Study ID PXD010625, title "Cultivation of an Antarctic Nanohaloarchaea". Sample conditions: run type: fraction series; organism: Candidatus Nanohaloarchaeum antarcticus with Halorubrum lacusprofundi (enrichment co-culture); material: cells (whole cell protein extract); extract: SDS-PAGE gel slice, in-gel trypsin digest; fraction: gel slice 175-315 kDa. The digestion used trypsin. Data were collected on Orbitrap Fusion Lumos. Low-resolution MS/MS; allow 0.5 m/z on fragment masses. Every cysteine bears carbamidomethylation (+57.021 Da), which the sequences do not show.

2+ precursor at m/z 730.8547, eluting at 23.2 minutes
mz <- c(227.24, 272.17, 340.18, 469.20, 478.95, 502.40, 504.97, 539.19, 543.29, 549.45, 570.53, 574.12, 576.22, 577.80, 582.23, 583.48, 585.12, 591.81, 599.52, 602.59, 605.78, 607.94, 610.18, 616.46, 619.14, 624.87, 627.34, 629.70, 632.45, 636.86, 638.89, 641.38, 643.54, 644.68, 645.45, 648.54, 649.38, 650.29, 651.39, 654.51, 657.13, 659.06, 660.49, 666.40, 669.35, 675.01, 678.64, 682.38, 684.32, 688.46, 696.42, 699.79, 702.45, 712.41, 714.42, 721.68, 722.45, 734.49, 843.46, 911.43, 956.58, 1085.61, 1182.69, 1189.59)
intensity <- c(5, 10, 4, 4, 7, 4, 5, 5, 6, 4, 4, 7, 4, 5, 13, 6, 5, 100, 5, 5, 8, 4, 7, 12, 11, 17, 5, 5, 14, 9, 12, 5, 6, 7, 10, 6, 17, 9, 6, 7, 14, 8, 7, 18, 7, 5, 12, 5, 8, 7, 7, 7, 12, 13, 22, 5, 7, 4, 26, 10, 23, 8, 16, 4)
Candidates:
#1 YDPEIEGKQEPR (confident, 99%)
Chemical formula: C63H97N17O23
Calculated mass: 1459.6943 Da
Share of listed intensity explained: 39%
Cleavages seen: 7 of 11
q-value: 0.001
Precursor neutral mass: 1459.695 Da
Matched peaks:
272.17,y2
714.42,y6
843.46,y7
956.58,y8
478.95,y8^2
1085.61,y9
543.29,y9^2
1182.69,y10
591.81,y10^2
649.38,y11^2
1189.59,b10
696.42,y6-18